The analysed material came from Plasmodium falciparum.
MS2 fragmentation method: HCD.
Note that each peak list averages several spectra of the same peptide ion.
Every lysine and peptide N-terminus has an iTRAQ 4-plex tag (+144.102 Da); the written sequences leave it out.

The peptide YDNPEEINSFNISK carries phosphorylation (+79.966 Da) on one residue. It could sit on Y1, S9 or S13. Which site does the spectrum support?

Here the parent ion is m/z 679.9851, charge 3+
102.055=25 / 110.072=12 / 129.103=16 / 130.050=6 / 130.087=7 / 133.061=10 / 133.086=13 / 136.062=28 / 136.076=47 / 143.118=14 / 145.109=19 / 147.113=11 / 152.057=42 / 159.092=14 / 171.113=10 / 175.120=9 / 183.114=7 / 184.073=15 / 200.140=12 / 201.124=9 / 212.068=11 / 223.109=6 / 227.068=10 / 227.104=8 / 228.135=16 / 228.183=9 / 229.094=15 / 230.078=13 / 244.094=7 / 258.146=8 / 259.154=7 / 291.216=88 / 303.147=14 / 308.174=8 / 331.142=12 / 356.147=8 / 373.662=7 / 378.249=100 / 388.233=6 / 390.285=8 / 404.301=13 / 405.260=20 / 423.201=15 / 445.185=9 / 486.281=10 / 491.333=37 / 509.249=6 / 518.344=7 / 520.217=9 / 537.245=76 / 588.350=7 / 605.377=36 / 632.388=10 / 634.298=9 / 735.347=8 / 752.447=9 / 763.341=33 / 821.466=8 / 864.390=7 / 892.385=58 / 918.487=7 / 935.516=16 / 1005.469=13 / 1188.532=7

So it is S9: YDNPEEINS[Phospho]FNISK. The evidence from y2+ at 378.249, y3+ at 491.333 and y4+ at 605.377 fits S9 and not S13. The modification must be on S9, not on Y1, to fit b3+ at 537.245, b5+ at 763.341 and b6+ at 892.385.

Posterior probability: 99%
Assigned peaks: 291.216 -> y1+, 378.249 -> y2+, 491.333 -> y3+, 605.377 -> y4+, 752.447 -> y5+, 308.174 -> b1+, 423.201 -> b2+, 537.245 -> b3+, 634.298 -> b4+, 763.341 -> b5+, 892.385 -> b6+, 1005.469 -> b7+, 588.350 -> y4-NH3+, 821.466 -> y6-H3PO4+, 935.516 -> y7-H3PO4+, 520.217 -> b3-NH3+, 1188.532 -> b9-H3PO4+, 509.249 -> a3+, 735.347 -> a5+, 864.390 -> a6+, 183.114 -> internal IS-H2O, 200.140 -> internal IN-CO, 201.124 -> internal IS, 227.104 -> internal PE, 228.135 -> internal IN, 230.078 -> internal DN, 356.147 -> internal PEE, 102.055 -> Imm-E, 136.076 -> Imm-Y, 145.109 -> tag ion